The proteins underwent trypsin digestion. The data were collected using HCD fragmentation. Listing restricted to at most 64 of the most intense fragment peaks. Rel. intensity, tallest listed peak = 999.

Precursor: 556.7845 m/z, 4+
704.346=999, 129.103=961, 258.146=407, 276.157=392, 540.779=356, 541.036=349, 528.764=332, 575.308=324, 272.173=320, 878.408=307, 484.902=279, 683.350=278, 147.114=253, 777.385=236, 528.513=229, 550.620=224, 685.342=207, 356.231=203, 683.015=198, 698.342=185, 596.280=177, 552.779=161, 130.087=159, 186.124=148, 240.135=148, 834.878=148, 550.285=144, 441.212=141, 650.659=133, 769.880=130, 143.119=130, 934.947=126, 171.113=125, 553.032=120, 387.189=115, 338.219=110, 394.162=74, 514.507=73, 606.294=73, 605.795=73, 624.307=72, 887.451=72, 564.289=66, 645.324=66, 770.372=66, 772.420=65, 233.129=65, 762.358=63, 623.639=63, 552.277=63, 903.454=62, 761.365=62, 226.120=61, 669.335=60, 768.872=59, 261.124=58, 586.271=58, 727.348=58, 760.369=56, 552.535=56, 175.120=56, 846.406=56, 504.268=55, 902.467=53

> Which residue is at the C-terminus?
Lysine, written K.

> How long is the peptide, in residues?
Residue count: 20.

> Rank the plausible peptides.
  LGGKLSSEDKETM(ox)EKAVEEK	secure, 99%

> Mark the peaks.
129.10 -> y1-H2O | 130.09 -> y1-NH3 | 143.12 -> a2 | 147.11 -> y1 | 171.11 -> b2 | 186.12 -> internal-GK | 258.15 -> y2-H2O | 276.16 -> y2 | 338.22 -> b4-H2O | 356.23 -> b4 | 387.19 -> y3-H2O | 484.90 -> y12+++ | 504.27 -> y4 | 528.51 -> y19++++ | 528.76 -> y19++++ 13C | 552.28 -> p-H2O++++ | 564.29 -> b11-NH3++ | 575.31 -> y5 | 596.28 -> y10-H2O++ | 623.64 -> y16+++ | 669.34 -> y11++ | 685.34 -> y18+++ | 704.35 -> y19+++ | 761.37 -> b14++ | 772.42 -> b8 | 834.88 -> y14++ | 846.41 -> y15-CH4SO++ | 878.41 -> y15++ | 887.45 -> b9 | 934.95 -> y16++